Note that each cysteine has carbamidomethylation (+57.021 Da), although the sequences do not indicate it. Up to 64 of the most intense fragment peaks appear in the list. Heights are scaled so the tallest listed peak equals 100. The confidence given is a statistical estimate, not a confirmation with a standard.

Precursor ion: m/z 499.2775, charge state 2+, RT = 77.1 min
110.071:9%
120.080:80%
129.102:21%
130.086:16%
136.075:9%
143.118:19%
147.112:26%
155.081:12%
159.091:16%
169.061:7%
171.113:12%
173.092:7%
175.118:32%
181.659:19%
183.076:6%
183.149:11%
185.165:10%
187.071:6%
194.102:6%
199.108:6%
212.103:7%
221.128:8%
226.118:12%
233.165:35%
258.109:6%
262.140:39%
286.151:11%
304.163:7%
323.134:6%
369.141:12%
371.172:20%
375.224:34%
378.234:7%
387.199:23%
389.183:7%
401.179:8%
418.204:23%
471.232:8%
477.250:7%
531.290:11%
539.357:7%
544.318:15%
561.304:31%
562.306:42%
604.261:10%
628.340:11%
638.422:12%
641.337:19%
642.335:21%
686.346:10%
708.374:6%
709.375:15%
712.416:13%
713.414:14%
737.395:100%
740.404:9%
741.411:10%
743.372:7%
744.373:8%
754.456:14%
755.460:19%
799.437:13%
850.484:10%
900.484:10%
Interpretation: FLGGYLTAR
ID confidence: 0.90
PTMs: none | Formula: C47H72N12O12 | Precursor mass error: +1.2 ppm | Intensity explained: 26% | Cleavages seen: 3 of 8 | From protein: Uncharacterized protein Rv0501 (Rv0501, P9WKT3) | Residues: 34-42 | Organism: Mycobacterium tuberculosis | Precursor neutral mass: 996.540 Da | Order not shown by the fragments: G3-A8
Peak identities: 737.395 is y7; 120.080 is Imm-F; 233.165 is a2; 175.118 is y1; 850.484 is y8; 136.075 is Imm-Y
Likely co-fragmented peptide: RADQLGVPLAQIGR [z=3] - 471.232 is b4; 544.318 is y5; 641.337 is b6; 740.404 is b7; 754.456 is y7

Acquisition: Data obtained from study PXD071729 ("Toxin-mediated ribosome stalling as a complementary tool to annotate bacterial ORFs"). This sample is of Mycobacterium tuberculosis H37Rv origin. Proteolysis: trypsin. Instrument of acquisition: Orbitrap Eclipse.